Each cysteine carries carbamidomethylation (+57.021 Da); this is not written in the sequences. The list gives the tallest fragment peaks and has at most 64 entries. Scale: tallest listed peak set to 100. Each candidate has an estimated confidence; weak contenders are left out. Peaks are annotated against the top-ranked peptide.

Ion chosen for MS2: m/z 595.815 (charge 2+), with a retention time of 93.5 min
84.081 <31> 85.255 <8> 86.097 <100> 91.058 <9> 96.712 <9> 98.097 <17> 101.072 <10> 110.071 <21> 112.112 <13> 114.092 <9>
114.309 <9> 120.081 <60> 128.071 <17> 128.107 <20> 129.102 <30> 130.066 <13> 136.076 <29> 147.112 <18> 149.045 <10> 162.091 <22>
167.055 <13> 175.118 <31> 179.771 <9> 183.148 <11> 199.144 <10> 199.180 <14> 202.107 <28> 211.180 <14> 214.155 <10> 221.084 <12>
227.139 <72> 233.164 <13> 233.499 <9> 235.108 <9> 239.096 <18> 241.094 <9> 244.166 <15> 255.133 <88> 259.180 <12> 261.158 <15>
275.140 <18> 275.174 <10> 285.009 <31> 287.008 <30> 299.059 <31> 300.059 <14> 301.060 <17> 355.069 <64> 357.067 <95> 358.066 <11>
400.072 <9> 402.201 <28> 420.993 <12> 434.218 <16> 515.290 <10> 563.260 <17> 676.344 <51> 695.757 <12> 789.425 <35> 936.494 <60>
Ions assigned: 175.118 y1 | 434.218 y3 | 563.260 y4 | 676.344 y5 | 789.425 y6 | 936.494 y7 | 255.133 b2 | 402.201 b3 | 515.290 b4 | 98.097 a1 | 227.139 a2 | 233.164 internal FI-CO | 261.158 internal FI | 86.097 imm(L/I) | 101.072 imm(Q) | 120.081 imm(F)
Ranking: {"[+26.0157]-VEFILEQMR": "85%", "other": "15%"}
Mods: an acetaldehyde adduct on the N-terminus
Calculated monoisotopic mass: 1189.6165 Da
Backbone bonds with an ion: 6 of 8
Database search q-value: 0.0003
Protein: 26S proteasome non-ATPase regulatory subunit 12 (Psmd12, Q9D8W5)
Position in protein: 183-191
Protein's organism: Mus musculus

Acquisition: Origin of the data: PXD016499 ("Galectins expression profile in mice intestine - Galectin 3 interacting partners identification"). Species of origin: Mus musculus. Jejunum enterocyte lysates (Triton X-100/NP40); lactose-agarose pull-down with on-bead trypsin/LysC digestion, or Gal3-His Ni-NTA pull-down, SDS-PAGE band, in-gel digestion, StageTip desalting; nanoLC-MS/MS on Q Exactive HF-X or Orbitrap Fusion. Conditions of this sample: strain: C57BL/6; material: jejunum enterocytes. The proteins were cleaved with trypsin. Peptides were fragmented with HCD.